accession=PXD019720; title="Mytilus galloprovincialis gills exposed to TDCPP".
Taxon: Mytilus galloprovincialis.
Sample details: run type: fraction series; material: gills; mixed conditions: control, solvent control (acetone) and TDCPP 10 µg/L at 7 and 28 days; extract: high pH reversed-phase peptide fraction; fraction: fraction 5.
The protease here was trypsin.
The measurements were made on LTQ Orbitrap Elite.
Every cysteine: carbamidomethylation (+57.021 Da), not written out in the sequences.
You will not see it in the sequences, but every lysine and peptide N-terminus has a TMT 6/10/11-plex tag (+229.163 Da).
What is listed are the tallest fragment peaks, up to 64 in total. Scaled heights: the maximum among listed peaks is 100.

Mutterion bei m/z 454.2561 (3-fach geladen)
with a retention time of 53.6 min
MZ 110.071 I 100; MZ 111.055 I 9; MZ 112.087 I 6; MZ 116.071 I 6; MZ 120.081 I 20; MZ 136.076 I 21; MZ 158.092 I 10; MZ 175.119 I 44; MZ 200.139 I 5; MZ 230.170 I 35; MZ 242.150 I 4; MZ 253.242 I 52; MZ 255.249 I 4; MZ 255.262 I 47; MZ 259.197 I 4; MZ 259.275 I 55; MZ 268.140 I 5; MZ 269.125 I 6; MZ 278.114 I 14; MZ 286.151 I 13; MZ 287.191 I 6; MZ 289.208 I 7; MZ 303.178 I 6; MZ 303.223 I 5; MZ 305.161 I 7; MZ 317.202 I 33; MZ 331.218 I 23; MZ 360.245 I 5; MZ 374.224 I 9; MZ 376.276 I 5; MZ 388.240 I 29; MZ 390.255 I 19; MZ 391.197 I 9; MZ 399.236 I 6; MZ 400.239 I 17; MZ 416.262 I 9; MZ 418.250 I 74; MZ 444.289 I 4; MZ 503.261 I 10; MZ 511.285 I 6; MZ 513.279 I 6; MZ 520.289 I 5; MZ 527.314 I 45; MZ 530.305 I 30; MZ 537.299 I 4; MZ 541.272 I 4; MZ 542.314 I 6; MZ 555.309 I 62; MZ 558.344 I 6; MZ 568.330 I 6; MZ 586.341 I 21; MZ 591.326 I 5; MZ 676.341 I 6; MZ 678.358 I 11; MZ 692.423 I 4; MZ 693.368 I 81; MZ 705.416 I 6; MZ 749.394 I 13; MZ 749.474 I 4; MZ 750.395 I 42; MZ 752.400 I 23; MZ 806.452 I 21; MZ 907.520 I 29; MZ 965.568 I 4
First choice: STHIYNLQR, very high, 99%
Molecular formula: C57[13C]4H98N17[15N]O17 | Calculated monoisotopic mass: 1359.7462 Da | Precursor error: +0.2 ppm | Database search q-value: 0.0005 | Protein: Coiled-coil domain-containing protein 170 (MGAL_10B083858, A0A8B6BSQ3) | Position in protein: 585-593 | Residues whose order the peaks leave open: none
Ions assigned:
110.071,Imm-H
112.087,Imm-R-NH3
136.076,Imm-Y
158.092,y1-NH3
175.119,y1
230.170,tag ion
242.150,int LQ
278.114,int YN
286.151,y2-NH3
289.208,a1
303.178,y2
317.202,b1
390.255,a2
391.197,int IYN
399.236,y3-NH3
400.239,b2-H2O
416.262,y3
418.250,b2
513.279,y4-NH3
527.314,a3
530.305,y4
537.299,b3-H2O
555.309,b3
676.341,y5-NH3
693.368,y5
806.452,y6